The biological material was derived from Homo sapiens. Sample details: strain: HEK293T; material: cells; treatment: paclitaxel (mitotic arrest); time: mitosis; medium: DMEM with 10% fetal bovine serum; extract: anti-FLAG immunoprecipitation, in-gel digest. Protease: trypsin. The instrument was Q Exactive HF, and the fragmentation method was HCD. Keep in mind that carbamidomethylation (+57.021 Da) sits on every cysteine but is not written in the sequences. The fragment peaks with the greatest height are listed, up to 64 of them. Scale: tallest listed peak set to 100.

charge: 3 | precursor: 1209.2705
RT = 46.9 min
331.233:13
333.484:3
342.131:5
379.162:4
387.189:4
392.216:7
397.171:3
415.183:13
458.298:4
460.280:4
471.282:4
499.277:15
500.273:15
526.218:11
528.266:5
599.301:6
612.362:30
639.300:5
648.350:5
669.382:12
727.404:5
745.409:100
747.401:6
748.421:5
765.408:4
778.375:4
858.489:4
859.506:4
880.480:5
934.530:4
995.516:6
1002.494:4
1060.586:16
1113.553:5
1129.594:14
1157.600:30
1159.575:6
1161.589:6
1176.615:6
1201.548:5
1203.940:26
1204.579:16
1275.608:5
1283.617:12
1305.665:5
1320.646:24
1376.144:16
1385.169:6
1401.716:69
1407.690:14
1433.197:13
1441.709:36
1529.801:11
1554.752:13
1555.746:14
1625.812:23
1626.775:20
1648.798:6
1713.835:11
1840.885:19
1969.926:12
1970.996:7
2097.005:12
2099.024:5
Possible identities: {"RGWVLGPNNYYSFASQQQKPEDTTIPSTELAK": "99%"}
Mods: none
Calculated mass: 3624.7849 Da
Bonds covered: 19 of 31
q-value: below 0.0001
From protein: 26S proteasome non-ATPase regulatory subunit 8 (PSMD8, P48556)
Species: Homo sapiens
Precursor neutral mass: 3624.790 Da
Peaks accounted for: 331.233 -> y3, 460.280 -> y4, 648.350 -> y6, 745.409 -> y7, 858.489 -> y8, 1060.586 -> y10, 1401.716 -> y13, 1529.801 -> y14, 765.408 -> y14^2, 499.277 -> b4, 612.362 -> b5, 669.382 -> b6, 880.480 -> b8, 1157.600 -> b10, 1320.646 -> b11, 1407.690 -> b12, 1554.752 -> b13, 1625.812 -> b14, 1840.885 -> b16, 2097.005 -> b18, 1161.589 -> b20^2, 1283.617 -> b22^2, 727.404 -> y7-H2O, 1555.746 -> y28-NH3^2, 748.421 -> b7-H2O, 1376.144 -> b24-NH3^2, 471.282 -> a4, 1129.594 -> a10, 342.131 -> PED internal, 415.183 -> PSTE internal, 528.266 -> PSTEL internal, 599.301 -> PSTELA internal